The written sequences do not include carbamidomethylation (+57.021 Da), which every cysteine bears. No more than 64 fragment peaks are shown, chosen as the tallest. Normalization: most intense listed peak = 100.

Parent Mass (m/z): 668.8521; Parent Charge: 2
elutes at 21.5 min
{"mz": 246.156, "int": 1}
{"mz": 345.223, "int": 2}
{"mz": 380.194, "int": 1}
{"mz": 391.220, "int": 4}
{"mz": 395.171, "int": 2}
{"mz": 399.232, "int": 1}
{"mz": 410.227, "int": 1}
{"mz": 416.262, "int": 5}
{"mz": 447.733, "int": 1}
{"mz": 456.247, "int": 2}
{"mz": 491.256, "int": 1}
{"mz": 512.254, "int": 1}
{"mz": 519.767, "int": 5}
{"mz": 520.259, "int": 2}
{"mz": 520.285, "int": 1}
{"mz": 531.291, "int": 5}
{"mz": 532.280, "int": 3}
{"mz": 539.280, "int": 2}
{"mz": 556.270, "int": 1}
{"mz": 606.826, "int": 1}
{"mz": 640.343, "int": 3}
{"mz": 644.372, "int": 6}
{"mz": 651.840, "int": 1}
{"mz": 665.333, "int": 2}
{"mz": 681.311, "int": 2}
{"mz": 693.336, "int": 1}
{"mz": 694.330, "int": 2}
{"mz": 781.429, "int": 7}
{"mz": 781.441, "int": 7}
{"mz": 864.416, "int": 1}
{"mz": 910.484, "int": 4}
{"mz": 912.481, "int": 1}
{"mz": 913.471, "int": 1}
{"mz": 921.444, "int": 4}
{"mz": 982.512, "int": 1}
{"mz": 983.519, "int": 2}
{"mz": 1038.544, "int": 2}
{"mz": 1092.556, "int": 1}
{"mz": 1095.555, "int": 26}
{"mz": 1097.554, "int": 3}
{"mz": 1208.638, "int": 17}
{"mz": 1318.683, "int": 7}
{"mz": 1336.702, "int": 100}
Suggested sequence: GALGGAEHIDAVAR
ID confidence: 99%
Theoretical neutral mass: 1335.6895 Da | Mass error: +0.1 ppm | Intensity explained: 83% | Source protein: Glycine betaine/L-proline ABC transporter, periplasmic glycine betaine-binding protein, hypothetical (BruAb2_0494, Q578M1) | Location: 218-231 | Organism: Brucella abortus | Precursor neutral mass: 1335.690 Da
Assignments:
- y2+, 246.156
- y3+, 345.223
- EHI internal, 380.194
- y7++, 391.220
- GAEH internal, 395.171
- y4-NH3+, 399.232
- y4+, 416.262
- y9++, 491.256
- y10++, 519.767
- y5+, 531.291
- y11-H2O++, 539.280
- b7+, 556.270
- y13++, 640.343
- y6+, 644.372
- a8+, 665.333
- b8+, 693.336
- y7+, 781.429
- y8+, 910.484
- b10+, 921.444
- y10+, 1038.544
- y11+, 1095.555
- y12+, 1208.638
- parent+, 1336.702

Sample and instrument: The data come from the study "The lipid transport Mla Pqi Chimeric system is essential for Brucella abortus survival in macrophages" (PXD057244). Sample source (organism): Brucella abortus. Cleaved with trypsin. Spectra were acquired on timsTOF Pro.